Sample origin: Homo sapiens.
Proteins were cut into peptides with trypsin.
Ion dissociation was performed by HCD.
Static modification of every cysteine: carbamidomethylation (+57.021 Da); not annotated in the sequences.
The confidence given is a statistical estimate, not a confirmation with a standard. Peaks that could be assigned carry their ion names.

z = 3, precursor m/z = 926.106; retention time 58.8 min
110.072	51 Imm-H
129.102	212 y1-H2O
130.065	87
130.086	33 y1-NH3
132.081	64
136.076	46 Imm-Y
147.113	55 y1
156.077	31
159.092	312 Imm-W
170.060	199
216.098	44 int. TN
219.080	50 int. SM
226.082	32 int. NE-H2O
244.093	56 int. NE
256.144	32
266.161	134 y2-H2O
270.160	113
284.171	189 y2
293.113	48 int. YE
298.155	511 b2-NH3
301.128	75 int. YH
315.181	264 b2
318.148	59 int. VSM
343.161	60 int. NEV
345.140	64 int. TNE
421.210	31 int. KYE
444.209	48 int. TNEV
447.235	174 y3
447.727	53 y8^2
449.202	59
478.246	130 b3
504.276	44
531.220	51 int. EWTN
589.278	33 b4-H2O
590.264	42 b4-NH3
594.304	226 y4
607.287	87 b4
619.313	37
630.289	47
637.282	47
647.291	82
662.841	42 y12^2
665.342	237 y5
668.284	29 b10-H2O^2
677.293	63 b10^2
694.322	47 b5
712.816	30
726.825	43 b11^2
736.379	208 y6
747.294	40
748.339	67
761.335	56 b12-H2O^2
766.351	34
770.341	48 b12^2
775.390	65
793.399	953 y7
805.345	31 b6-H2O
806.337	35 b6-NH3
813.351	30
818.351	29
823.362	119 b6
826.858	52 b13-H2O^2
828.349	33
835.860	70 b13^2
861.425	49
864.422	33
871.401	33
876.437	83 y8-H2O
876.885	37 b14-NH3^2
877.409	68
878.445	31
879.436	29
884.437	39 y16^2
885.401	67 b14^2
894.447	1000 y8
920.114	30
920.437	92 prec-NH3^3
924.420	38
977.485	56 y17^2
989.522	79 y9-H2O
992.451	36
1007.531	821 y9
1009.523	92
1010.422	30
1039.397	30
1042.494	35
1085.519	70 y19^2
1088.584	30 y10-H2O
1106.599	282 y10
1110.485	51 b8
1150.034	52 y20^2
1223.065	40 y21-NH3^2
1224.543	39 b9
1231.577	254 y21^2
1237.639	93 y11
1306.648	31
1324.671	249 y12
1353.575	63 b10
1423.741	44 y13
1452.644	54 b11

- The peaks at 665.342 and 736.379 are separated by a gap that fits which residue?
  Observed 71.037, residue mass 71.037, matched to alanine (A).

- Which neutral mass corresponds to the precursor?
  2775.296 Da. Working: subtract the proton mass 1.00728 from the m/z, then multiply by 3.

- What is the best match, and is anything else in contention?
  WKYESEWTNEVSMVLTGAAFYHK (99%)